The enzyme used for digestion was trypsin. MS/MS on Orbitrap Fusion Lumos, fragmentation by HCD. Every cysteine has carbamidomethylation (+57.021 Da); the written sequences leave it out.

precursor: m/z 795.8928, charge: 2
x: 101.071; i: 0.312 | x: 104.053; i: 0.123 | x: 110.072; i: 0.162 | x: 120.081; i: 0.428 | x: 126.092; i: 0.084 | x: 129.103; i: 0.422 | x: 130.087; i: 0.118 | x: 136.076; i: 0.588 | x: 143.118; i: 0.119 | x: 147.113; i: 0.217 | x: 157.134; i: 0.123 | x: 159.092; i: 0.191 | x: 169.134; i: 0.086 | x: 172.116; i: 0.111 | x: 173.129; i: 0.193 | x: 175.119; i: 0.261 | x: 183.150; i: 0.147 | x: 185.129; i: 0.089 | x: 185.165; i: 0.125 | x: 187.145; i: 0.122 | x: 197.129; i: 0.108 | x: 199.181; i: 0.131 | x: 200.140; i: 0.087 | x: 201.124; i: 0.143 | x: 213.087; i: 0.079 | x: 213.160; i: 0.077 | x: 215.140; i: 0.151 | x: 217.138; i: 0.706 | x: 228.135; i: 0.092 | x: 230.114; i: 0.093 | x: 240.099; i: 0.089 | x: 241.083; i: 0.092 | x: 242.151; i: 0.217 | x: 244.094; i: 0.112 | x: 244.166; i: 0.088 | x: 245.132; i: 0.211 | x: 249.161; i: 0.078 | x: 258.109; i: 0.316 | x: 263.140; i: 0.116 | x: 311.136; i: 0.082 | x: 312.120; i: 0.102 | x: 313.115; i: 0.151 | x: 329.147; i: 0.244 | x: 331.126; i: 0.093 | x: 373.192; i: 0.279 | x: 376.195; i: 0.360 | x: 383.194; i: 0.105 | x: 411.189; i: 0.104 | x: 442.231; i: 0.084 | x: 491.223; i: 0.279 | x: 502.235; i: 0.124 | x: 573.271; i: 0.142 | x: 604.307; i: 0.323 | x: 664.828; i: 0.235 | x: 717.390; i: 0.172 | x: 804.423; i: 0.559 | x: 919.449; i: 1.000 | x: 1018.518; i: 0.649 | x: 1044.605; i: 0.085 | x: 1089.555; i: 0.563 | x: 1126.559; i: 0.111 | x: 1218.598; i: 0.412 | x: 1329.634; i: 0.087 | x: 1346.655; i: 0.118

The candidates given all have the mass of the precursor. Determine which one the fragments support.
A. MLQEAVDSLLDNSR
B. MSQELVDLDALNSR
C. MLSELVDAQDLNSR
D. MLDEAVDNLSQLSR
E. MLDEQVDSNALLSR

MLQEAVDSLLDNSR (A).

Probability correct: 0.99
Assigned peaks:
mz,ion
101.07,Imm-Q
104.05,Imm-M
173.13,int SL-CO
175.12,y1
201.12,int SL
217.14,a2
230.11,int QE-CO
240.10,int QE-H2O
242.15,int LQ
245.13,b2
258.11,int QE
311.14,int QEA-H2O
329.15,int QEA
373.19,b3
376.20,y3
442.23,int LQEA
491.22,y4
502.24,b4
573.27,b5
604.31,y5
664.83,y12-H2O^2+
717.39,y6
804.42,y7
919.45,y8
1018.52,y9
1089.56,y10
1218.60,y11
1329.63,b12
1346.66,y12